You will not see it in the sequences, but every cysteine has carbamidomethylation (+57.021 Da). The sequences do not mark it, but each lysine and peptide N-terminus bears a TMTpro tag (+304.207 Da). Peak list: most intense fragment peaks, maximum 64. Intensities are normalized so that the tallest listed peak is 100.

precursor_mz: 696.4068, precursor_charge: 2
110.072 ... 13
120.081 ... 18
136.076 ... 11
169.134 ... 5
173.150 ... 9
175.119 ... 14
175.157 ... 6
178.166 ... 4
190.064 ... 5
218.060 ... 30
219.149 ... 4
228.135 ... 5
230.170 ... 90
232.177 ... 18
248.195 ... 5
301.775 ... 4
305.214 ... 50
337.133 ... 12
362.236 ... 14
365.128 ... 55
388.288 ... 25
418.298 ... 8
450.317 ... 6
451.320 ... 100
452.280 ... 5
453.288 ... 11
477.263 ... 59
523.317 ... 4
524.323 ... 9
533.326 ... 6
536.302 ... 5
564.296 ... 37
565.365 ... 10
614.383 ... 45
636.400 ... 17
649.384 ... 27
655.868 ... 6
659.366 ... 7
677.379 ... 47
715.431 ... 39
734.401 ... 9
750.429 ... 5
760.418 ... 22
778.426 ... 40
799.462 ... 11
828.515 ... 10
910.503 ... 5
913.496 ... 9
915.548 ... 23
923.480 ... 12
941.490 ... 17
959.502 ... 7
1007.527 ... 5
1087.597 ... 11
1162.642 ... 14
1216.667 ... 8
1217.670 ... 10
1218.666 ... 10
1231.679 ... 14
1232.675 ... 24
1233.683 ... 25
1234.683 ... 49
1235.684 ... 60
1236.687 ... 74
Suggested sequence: GDSLTYK
Match probability: 99%
PTMs: only the fixed ones
Mass error: +2.7 ppm
Share of listed intensity explained: 44%
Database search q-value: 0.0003
Observed mass: 1390.799 Da
Order taken from the database: none
Ion assignments: y1 451.320, y2 614.383, y3 715.431, y4 828.515, y5 915.548, b1 362.236, b2 477.263, b3 564.296, b4 677.379, b5 778.426, b6 941.490, b4-H2O 659.366, b5-H2O 760.418, b6-H2O 923.480, a3 536.302, a4 649.384, a5 750.429, a6 913.496, immonium Y 136.076, whole tag 305.214

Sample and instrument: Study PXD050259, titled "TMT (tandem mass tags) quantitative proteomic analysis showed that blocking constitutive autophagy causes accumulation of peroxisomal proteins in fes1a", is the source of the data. The biological material was derived from Arabidopsis thaliana. Sample conditions: material: seedlings; medium: MS solid medium. The digest was prepared with trypsin. These are HCD spectra acquired on Q Exactive HF.